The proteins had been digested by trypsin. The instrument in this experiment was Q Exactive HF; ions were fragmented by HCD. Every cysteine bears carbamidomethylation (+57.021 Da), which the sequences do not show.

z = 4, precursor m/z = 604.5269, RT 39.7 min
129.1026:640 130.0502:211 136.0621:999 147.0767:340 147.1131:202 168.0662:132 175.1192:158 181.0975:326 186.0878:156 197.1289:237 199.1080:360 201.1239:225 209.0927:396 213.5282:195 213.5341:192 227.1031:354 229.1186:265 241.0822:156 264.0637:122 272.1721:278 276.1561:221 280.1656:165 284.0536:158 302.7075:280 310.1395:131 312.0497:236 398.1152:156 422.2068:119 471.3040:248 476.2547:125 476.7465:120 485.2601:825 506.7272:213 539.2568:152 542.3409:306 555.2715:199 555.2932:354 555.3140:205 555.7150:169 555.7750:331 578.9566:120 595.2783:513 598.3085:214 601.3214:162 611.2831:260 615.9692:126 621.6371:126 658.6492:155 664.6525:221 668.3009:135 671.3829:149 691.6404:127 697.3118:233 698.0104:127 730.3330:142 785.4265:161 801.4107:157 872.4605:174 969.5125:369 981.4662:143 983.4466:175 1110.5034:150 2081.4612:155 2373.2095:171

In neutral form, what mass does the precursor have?
Evaluating 4 × (m/z − 1.00728) gives 2414.078 Da.

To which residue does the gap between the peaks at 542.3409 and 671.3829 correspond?
Here the gap is 129.0420, a match for glutamate (E) with its residue mass of 129.0426.

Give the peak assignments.
y9++: 485.2601
b2-H2O+: 209.0927
y9+: 969.5125
a2+: 199.1080
b2+: 227.1031
y5+: 542.3409
y2+: 272.1721
y16+++: 611.2831
y4+: 471.3040
y18+++: 697.3118
y11++: 598.3085
y8+: 872.4605
y7+: 785.4265
y1+: 175.1192
y14+++: 539.2568
y6+: 671.3829
y13++: 730.3330
y9-H2O++: 476.2547
y9-NH3++: 476.7465

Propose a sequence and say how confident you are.
EPVEETDRPS(ph)PEPSNEAAKPR, fairly confident, 95%

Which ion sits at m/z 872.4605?
For m/z 872.4605, the assignment is y8+: the last 8 residues (SNEAAKPR), charge 1+.